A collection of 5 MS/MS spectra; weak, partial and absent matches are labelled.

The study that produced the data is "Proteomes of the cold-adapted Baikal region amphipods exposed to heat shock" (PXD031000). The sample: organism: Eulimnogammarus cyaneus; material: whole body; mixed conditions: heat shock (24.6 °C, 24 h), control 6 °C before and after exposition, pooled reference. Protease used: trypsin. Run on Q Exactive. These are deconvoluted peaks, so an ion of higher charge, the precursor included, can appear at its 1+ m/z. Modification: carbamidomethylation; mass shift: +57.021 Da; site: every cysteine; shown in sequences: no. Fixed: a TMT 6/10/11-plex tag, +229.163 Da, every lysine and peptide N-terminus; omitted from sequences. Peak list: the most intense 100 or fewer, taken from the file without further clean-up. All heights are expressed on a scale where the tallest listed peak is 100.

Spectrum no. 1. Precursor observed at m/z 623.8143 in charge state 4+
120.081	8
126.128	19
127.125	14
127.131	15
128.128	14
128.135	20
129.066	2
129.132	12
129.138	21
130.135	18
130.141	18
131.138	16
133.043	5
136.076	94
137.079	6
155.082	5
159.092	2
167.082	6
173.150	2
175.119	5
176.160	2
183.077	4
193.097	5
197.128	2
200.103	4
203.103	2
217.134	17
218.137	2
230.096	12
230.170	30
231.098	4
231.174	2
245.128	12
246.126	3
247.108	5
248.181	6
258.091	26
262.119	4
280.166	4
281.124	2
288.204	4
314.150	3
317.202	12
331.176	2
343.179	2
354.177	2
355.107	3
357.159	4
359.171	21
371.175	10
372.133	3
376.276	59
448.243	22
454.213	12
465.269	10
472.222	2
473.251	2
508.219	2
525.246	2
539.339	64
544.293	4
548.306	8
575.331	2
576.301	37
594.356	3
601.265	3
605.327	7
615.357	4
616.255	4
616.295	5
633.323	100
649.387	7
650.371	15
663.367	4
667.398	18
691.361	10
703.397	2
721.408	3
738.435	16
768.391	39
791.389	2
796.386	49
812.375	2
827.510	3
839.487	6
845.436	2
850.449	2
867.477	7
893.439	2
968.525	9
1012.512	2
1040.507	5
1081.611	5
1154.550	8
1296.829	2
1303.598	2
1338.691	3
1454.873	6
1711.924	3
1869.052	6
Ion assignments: 376.276: y1+ | 539.339: y2+ | 667.398: y3+ | 738.435: y4+ | 867.477: y5+ | 968.525: y6+ | 1081.611: y7+ | 1338.691: y9+ | 317.202: b1+ | 448.243: b2+ | 576.301: b3+ | 633.323: b4+ | 796.386: b5+ | 893.439: b6+ | 1040.507: b7+ | 1154.550: b8+ | 649.387: y3-H2O+ | 650.371: y3-NH3+ | 721.408: y4-NH3+ | 850.449: y5-NH3+ | 616.295: b4-NH3+ | 548.306: a3+ | 605.327: a4+ | 768.391: a5+ | 1012.512: a7+ | 200.103: int AQ | 203.103: int TE-CO | 217.134: int PF-CO | 230.096: int PC-CO | 231.098: int TE | 245.128: int PF | 258.091: int PC | 262.119: int FN | 359.171: int PFN | 371.175: int PCL | 372.133: int NPC | 472.222: int PCLT | 601.265: int PCLTE | 616.255: int PFNPC | 120.081: F immonium | 133.043: C(cam) immonium | 136.076: Y immonium | 230.170: cleaved tag | 126.128: reporter | 127.125: reporter | 127.131: reporter | 128.128: reporter | 128.135: reporter | 129.132: reporter | 129.138: reporter | 130.135: reporter | 130.141: reporter | 131.138: reporter | 137.079: Y immonium M+1 | 218.137: int PF-CO M+1 | 231.174: cleaved tag M+1
Match: SMQGYPFNPCLTEAQYK
Estimated confidence: 99%
Could also be: none in contention
Mods: only the fixed ones | Mass error: -0.0 ppm | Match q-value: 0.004 | Neutral mass: 2491.228 Da

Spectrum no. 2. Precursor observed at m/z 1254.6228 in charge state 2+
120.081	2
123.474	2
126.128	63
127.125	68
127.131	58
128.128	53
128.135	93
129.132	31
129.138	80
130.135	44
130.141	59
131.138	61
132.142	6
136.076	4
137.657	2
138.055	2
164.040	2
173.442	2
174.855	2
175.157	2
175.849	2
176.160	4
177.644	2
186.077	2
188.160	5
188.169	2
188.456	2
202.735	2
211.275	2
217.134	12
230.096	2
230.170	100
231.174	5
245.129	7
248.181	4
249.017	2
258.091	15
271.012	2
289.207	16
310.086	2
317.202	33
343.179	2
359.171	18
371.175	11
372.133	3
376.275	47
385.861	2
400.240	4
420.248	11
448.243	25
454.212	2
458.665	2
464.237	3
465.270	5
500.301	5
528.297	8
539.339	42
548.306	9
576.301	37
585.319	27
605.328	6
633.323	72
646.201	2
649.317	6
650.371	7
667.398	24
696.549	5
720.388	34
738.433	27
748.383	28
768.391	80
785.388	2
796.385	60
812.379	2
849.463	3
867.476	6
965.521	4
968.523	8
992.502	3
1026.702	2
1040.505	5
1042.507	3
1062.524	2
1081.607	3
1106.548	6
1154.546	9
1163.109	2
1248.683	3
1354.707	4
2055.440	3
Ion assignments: 376.275: y1+ | 539.339: y2+ | 667.398: y3+ | 317.202: b1+ | 448.243: b2+ | 576.301: b3+ | 633.323: b4+ | 796.385: b5+ | 1040.505: b7+ | 1154.546: b8+ | 650.371: y3-NH3+ | 289.207: a1+ | 420.248: a2+ | 548.306: a3+ | 605.328: a4+ | 768.391: a5+ | 217.134: int PF-CO | 230.096: int PC-CO | 245.129: int PF | 258.091: int PC | 359.171: int PFN | 371.175: int PCL | 372.133: int NPC | 120.081: F immonium | 136.076: Y immonium | 230.170: cleaved tag | 126.128: reporter | 127.125: reporter | 127.131: reporter | 128.128: reporter | 128.135: reporter | 129.132: reporter | 129.138: reporter | 130.135: reporter | 130.141: reporter | 131.138: reporter | 132.142: reporter M+1 | 231.174: cleaved tag M+1
Match: SMQGYPFNPCLTESQYK
Estimated confidence: 90%
Could also be: SM[+15.9949]QGYPFNPCLTEAQYK (5%)
Mods: only the fixed ones | Mass error: +3.2 ppm | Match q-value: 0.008 | Neutral mass: 2507.231 Da

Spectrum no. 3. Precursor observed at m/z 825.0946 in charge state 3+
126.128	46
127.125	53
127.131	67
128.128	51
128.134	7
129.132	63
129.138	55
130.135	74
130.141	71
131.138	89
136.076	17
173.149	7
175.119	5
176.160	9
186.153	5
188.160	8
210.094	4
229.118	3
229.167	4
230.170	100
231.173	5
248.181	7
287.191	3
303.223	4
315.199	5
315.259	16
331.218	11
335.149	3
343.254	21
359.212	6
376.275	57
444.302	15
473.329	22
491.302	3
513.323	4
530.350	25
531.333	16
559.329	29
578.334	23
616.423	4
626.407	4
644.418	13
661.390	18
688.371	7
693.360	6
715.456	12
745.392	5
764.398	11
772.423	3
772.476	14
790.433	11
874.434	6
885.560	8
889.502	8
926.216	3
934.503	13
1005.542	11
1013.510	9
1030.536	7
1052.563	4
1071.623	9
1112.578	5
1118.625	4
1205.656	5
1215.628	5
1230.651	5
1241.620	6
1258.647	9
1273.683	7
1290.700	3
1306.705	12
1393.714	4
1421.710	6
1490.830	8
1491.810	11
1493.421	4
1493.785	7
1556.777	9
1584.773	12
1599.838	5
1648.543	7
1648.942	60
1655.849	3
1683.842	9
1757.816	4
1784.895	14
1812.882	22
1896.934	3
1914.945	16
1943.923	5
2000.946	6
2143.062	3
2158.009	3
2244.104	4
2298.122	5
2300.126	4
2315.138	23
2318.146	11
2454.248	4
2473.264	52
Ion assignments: 376.275: y1+ | 473.329: y2+ | 1914.945: y15+ | 2143.062: y17+ | 331.218: b1+ | 559.329: b3+ | 688.371: b4+ | 2000.946: b16+ | 1896.934: y15-H2O+ | 1493.785: b12-H2O+ | 303.223: a1+ | 531.333: a3+ | 2473.264: precursor+ | 230.170: cleaved tag | 126.128: reporter | 127.125: reporter | 127.131: reporter | 128.128: reporter | 128.134: reporter | 129.132: reporter | 129.138: reporter | 130.135: reporter | 130.141: reporter | 131.138: reporter | 231.173: cleaved tag M+1
Match: TEVETPVVAQNNEAECPK
Estimated confidence: 80%
Could also be: none of these (20%)
Neutral mass: 2472.262 Da

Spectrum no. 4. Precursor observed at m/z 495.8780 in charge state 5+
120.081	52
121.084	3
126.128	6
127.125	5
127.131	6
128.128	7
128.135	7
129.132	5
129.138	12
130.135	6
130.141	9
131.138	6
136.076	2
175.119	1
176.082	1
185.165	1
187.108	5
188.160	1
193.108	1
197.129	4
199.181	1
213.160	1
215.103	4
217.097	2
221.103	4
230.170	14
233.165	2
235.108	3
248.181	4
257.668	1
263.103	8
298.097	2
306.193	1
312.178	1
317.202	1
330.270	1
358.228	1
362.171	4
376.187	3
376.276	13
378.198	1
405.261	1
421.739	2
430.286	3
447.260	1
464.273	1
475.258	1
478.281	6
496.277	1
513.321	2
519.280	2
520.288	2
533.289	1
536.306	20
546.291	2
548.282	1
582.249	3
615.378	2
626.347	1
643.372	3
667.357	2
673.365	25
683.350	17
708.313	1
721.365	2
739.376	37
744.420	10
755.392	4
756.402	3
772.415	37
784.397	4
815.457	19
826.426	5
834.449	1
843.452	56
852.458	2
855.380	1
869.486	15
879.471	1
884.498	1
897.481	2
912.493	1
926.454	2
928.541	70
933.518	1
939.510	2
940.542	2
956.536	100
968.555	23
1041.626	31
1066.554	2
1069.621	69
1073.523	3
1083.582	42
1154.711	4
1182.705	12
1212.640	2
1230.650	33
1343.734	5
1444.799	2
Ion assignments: 376.276: y1+ | 536.306: y2+ | 673.365: y3+ | 358.228: b1+ | 257.668: b2++ | 421.739: b5++ | 478.281: b6++ | 519.280: y2-NH3+ | 120.081: F immonium | 230.170: cleaved tag | 126.128: reporter | 127.125: reporter | 127.131: reporter | 128.128: reporter | 128.135: reporter | 129.132: reporter | 129.138: reporter | 130.135: reporter | 130.141: reporter | 131.138: reporter | 121.084: F immonium M+1
Match: QRQEALM[+15.9949]LFDVLIHCK
Estimated confidence: 85%
Could also be: none of these (15%)
Mods: oxidation on M7 | Mass error: -0.3 ppm | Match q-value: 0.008 | Neutral mass: 2474.354 Da

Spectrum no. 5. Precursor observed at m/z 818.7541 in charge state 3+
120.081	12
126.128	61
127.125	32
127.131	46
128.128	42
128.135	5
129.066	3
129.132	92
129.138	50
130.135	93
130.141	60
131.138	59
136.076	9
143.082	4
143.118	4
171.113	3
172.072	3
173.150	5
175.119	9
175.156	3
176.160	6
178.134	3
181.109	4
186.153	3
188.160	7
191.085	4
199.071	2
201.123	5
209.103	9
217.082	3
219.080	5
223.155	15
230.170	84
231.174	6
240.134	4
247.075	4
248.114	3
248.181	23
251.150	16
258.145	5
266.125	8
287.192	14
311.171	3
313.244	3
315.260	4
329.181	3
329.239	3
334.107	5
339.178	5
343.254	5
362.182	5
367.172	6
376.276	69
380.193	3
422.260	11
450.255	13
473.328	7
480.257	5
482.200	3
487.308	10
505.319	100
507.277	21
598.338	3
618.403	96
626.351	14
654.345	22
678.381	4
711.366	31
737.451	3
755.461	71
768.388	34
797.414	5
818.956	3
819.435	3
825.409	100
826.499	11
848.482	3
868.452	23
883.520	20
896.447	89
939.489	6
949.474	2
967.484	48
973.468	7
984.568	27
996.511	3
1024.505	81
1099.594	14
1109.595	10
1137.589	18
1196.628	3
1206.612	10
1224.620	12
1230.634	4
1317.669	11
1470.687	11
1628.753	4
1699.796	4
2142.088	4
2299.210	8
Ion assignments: 376.276: y1+ | 505.319: y2+ | 618.403: y3+ | 755.461: y4+ | 826.499: y5+ | 883.520: y6+ | 984.568: y7+ | 1099.594: y8+ | 1230.634: y9+ | 1317.669: y10+ | 287.192: b1+ | 450.255: b2+ | 507.277: b3+ | 654.345: b4+ | 711.366: b5+ | 768.388: b6+ | 825.409: b7+ | 896.447: b8+ | 967.484: b9+ | 1024.505: b10+ | 1137.589: b11+ | 1224.620: b12+ | 1470.687: b14+ | 1628.753: b16+ | 1699.796: b17+ | 487.308: y2-H2O+ | 737.451: y4-H2O+ | 949.474: b9-H2O+ | 1206.612: b12-H2O+ | 422.260: a2+ | 626.351: a4+ | 797.414: a7+ | 868.452: a8+ | 939.489: a9+ | 996.511: a10+ | 1109.595: a11+ | 1196.628: a12+ | 129.066: int GA | 143.082: int AA | 143.118: int GL-CO | 171.113: int GL | 172.072: int GGG | 181.109: int AH-CO | 191.085: int SM-CO | 199.071: int DT-H2O | 201.123: int LS | 209.103: int AH | 217.082: int DT | 219.080: int SM | 223.155: int HL-CO | 240.134: int GLS-H2O | 247.075: int MD | 251.150: int HL | 258.145: int GLS | 266.125: int GAH | 329.181: int AGLS | 334.107: int SMD | 362.182: int HLE-H2O | 367.172: int TGAH | 380.193: int HLE | 120.081: F immonium | 136.076: Y immonium | 230.170: cleaved tag | 126.128: reporter | 127.125: reporter | 127.131: reporter | 128.128: reporter | 128.135: reporter | 129.132: reporter | 129.138: reporter | 130.135: reporter | 130.141: reporter | 131.138: reporter | 231.174: cleaved tag M+1
Match: GYGFGGGAAGLSMDTGAHLEK
Estimated confidence: 99%
Could also be: none in contention
Mods: only the fixed ones | Mass error: -0.4 ppm | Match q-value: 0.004 | Neutral mass: 2453.240 Da